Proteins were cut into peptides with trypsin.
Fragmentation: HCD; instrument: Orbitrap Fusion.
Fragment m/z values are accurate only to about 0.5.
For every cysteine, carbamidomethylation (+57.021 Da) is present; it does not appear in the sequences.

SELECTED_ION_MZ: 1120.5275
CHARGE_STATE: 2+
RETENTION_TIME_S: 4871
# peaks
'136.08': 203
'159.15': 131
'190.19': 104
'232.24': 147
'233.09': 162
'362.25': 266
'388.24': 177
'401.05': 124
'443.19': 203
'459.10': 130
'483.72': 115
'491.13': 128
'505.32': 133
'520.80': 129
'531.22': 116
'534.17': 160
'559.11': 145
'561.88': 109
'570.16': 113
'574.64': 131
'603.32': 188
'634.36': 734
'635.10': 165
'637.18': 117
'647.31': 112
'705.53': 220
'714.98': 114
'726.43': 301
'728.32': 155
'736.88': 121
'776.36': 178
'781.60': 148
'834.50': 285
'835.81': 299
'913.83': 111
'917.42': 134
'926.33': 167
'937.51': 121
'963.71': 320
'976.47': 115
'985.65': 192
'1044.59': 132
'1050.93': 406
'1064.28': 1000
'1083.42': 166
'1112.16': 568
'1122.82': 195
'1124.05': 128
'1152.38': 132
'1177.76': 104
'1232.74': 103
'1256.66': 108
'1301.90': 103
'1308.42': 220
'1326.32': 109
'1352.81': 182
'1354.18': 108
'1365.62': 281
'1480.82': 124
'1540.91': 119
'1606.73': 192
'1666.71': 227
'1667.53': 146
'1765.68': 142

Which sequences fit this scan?
  IPYTVDADGMLTEEAPGFTGR, secure, 99%

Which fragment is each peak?
y10 or y20^2+: 1064.28
y6: 634.36
y9: 963.71
y8: 834.50
y13: 1365.62
y16: 1666.71
y7: 705.53
y12: 1308.42
Y immonium: 136.08
b15: 1606.73
y15^2+: 776.36
y2: 232.24
y16 isotope: 1667.53
y17: 1765.68
y14: 1480.82
y11: 1177.76

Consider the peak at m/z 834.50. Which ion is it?
The ion y8 gives the peak at m/z 834.50; it corresponds to the last 8 residues (EAPGFTGR), charge 1+.

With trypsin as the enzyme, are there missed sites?
Zero missed sites.

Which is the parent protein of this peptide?
Isoleucine--tRNA ligase (ileS, B7L2F7), residues 384 to 404.